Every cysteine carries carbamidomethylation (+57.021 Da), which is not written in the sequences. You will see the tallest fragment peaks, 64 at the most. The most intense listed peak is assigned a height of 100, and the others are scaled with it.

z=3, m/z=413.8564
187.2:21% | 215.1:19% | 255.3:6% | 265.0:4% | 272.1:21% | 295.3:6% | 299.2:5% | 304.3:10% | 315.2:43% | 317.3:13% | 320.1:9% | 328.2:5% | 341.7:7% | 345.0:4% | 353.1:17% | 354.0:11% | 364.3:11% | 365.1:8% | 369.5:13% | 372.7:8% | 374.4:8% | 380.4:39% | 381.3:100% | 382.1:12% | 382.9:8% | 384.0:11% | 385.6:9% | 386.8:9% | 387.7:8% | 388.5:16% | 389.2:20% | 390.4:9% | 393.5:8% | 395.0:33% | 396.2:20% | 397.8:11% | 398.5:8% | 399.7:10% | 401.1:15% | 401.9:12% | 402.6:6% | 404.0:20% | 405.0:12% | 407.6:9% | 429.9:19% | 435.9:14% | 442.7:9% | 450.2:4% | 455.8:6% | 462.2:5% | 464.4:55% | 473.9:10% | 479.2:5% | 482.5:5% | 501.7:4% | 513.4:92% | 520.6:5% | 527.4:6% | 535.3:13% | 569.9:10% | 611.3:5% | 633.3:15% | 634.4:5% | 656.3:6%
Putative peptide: TLS(+79.97)PKPPS(+79.97)PR 0.99
Chemical formula: C48H84N14O20P2 | Calculated monoisotopic mass: 1238.5462 Da | Cleavages seen: 6 of 9 | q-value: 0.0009 | Precursor neutral mass: 1238.547 Da | Residues the ladder does not order: P6-S8, P9-R10
Fragment matches: 272.1 y(2); 633.3 y(5); 317.3 y(5)++; 429.9 y(7)++; 513.4 y(8)++; 569.9 y(9)++; 380.4 y(9)+++; 215.1 b(2); 479.2 b(4); 304.3 b(5)++; 464.4 y(8)-H3PO4++; 255.3 b(5)-H3PO4++; 435.9 b(8)-H3PO4++; 634.4 y(5) M+1

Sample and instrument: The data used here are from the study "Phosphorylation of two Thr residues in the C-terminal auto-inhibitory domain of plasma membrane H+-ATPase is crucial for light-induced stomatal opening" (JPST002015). Organism: Arabidopsis thaliana. Conditions of this sample: material: guard cell protoplasts; extract: phosphopeptides (HAMMOC enrichment). Proteolysis: trypsin. MS/MS acquired on LTQ Orbitrap. MS2 resolution: low (0.5 m/z tolerance).